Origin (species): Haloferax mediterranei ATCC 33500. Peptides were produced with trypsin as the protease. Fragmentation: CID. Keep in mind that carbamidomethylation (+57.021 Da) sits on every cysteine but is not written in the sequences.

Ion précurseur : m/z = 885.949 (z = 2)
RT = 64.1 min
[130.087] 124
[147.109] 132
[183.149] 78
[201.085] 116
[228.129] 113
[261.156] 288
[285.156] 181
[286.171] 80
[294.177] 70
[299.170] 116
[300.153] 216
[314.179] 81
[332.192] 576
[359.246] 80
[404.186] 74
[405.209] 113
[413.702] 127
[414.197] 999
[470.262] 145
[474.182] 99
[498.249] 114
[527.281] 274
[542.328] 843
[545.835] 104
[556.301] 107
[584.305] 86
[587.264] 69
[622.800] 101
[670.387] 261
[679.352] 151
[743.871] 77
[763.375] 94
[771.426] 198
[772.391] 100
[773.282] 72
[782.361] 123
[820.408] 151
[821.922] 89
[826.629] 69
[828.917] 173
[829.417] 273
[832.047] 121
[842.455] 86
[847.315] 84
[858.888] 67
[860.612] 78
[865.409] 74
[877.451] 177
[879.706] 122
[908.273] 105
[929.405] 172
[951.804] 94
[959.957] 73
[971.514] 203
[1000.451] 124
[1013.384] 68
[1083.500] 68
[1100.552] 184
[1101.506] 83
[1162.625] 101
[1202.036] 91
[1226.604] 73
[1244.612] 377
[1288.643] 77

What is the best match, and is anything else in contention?
(carb)-ALGEIGSEEATQPIANK [85%]

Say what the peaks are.
y(1)-NH3: 130.09
int EA: 201.09
y(2): 261.16
b(3): 285.16
int IAN: 299.17
int LGE: 300.15
y(3)-H2O: 314.18
y(3): 332.19
b(4): 414.20
b(5): 527.28
y(5): 542.33
b(6): 584.31
y(12)^2: 622.80
y(6): 670.39
y(13)^2: 679.35
y(14)^2: 743.87
y(15)-H2O^2: 763.38
y(7): 771.43
y(15)^2: 772.39
b(8)-H2O: 782.36
y(16)-NH3^2: 820.41
y(16)^2: 828.92
y(16)^2 isotope: 829.42
b(9): 929.41
y(9): 971.51
b(10): 1000.45
b(11)-H2O: 1083.50
y(10): 1100.55
b(11): 1101.51
y(12)-H2O: 1226.60
y(12): 1244.61